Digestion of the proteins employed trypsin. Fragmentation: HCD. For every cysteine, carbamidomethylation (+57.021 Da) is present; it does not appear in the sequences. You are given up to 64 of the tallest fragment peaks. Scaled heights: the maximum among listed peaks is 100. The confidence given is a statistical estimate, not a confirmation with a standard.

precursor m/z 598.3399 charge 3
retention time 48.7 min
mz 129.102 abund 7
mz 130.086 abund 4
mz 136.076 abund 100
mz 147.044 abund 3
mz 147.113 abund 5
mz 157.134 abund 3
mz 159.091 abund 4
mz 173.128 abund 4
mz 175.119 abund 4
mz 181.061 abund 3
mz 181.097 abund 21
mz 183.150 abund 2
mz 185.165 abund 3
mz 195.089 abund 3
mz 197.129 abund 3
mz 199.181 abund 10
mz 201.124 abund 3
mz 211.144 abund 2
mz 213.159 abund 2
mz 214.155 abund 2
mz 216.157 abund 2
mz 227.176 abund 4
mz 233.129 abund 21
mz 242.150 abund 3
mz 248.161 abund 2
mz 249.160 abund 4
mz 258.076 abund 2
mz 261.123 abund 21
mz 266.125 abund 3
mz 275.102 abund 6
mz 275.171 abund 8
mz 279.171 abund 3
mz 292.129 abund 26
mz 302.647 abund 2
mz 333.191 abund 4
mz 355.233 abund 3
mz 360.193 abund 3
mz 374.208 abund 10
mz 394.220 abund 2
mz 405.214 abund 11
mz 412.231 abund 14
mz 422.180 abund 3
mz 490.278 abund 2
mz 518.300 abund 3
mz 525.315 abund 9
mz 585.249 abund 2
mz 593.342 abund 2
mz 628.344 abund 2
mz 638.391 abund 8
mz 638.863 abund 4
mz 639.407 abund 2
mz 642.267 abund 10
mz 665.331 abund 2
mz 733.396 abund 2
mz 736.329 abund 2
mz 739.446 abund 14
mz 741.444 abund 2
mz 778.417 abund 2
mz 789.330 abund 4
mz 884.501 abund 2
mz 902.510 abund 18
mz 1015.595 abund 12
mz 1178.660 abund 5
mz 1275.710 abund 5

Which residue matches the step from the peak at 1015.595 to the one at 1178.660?
Between the peaks lies a gap of 163.065, matching tyrosine (Y), for which the residue mass is 163.063.

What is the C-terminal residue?
Lysine, i.e. K.

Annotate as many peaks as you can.
136.076 [immonium Y], 292.129 [b2], 261.123 [PY internal], 233.129 [PY-CO internal], 902.510 [y8], 739.446 [y7], 412.231 [y4], 1015.595 [y9], 405.214 [b3], 199.181 [LL-CO internal], 374.208 [LPY internal], 525.315 [y5], 275.171 [y3], 129.102 [y1-H2O], 275.102 [b2-NH3], 1178.660 [y10], 1275.710 [y11], 147.113 [y1], 227.176 [LL internal], 130.086 [y1-NH3], 355.233 [QLL internal], 195.089 [HG internal], 518.300 [b4], 201.124 [y2-NH3], 242.150 [QL internal], 266.125 [HGA internal], 778.417 [b6], 211.144 [LP internal], 214.155 [QL-CO internal], 884.501 [y8-H2O], 183.150 [LP-CO internal], 394.220 [y4-H2O]

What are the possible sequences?
YQLLPYLYTLLHGAK
Confidence: 99%
Also possible: -

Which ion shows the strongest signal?
At m/z 136.076 the ion is immonium Y, which denotes the immonium ion of tyrosine.

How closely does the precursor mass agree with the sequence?
Taking 598.3381 as the calculated m/z, the error equals +3.1 ppm.